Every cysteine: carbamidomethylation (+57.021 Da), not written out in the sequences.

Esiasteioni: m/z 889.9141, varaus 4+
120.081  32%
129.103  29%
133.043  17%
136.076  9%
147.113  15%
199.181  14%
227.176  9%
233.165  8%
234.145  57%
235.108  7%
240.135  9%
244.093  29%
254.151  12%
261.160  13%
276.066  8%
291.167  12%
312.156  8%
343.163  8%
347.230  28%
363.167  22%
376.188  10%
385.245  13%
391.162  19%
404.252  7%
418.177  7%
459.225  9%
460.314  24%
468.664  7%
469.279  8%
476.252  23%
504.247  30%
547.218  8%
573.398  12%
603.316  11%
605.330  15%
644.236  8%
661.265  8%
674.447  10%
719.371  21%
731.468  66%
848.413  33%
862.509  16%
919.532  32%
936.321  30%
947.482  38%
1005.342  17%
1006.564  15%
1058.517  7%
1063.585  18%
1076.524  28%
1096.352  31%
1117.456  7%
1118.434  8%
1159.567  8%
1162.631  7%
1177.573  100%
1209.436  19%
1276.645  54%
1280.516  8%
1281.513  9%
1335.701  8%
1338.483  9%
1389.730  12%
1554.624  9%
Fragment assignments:
147.113: y1 +K
234.145: y2 +S
347.230: y3 +I
460.314: y4 +L
573.398: y5 +L
674.447: y6 +T
731.468: y7 +G
862.509: y8 +M
919.532: y9 +G
1006.564: y10 +S
1063.585: y11 +G
1335.701: y15
418.177: b3 +KEC
547.218: b4 +E
661.265: b5 +N
936.321: b7 +CD
468.664: b7²⁺
1096.352: b8 +C
1209.436: b9 +L
1338.483: b10 +Q[+0.9840]
129.103: y1-H2O
240.135: b2-H2O
644.236: b5-NH3
385.245: int. GTLL
120.081: immonium F
133.043: immonium C(cam)
Assignment: KECENCDCLQ[+0.9840]GFQLTHSLGGGTGSGMGTLLISK
Confidence in the match: 80%
Could also be: KECENCDCLQGFQ[+0.9840]LTHSLGGGTGSGMGTLLISK 10%; KECENCDCLQGFQLTHSLGGGTGSGMGTLLISK at M+1 5%
Precursor neutral mass: 3555.627 Da

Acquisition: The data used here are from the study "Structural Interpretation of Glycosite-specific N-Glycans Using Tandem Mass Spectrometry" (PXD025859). Recorded for this sample: organism: Mus musculus; material: brain; treatment: sialidase. Digested with trypsin. Instrument and fragmentation method: Orbitrap Fusion Lumos, HCD.